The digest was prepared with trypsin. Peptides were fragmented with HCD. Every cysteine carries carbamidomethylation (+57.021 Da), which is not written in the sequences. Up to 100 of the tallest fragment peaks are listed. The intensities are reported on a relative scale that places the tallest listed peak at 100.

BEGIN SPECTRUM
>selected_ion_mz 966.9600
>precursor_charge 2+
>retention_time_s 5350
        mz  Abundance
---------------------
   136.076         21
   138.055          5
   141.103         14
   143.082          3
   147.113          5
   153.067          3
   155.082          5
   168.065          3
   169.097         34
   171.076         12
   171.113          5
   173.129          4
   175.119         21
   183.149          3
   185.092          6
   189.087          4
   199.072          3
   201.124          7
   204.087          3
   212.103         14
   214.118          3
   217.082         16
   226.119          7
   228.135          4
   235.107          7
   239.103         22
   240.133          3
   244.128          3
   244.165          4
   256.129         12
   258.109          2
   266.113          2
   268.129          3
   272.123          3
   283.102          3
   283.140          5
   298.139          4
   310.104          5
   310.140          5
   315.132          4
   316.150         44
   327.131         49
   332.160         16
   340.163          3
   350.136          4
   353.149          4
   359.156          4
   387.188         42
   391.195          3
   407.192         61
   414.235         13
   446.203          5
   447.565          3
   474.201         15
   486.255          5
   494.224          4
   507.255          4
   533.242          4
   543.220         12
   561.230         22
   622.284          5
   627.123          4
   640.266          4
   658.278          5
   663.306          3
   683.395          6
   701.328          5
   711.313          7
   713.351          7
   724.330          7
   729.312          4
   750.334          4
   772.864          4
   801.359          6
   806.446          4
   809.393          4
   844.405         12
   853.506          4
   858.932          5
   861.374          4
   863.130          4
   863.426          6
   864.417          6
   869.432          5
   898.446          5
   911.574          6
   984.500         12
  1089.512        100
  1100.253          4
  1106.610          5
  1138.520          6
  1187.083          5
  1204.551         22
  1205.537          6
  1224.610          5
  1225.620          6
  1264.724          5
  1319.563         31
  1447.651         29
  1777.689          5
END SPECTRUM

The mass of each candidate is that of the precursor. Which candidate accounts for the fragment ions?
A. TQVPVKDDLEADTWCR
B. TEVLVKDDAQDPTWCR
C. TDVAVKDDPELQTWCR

Answer: C (TDVAVKDDPELQTWCR). b and y ion matches: 2 for A, 3 for B and 16 for C.

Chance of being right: 99%
Interpreted peaks: [(175.119, "y1+"), (189.087, "a2+"), (199.072, "b2-H2O+"), (217.082, "b2+"), (298.139, "b3-H2O+"), (316.150, "b3+"), (359.156, "int(KDD)"), (387.188, "b4+"), (414.235, "int(AVKD)"), (486.255, "b5+"), (622.284, "y4+"), (724.330, "y11++"), (750.334, "y5+"), (809.393, "y13++"), (844.405, "b8+"), (858.932, "y14++"), (863.426, "y6+"), (1089.512, "y8+"), (1204.551, "y9+"), (1319.563, "y10+"), (1447.651, "y11+")]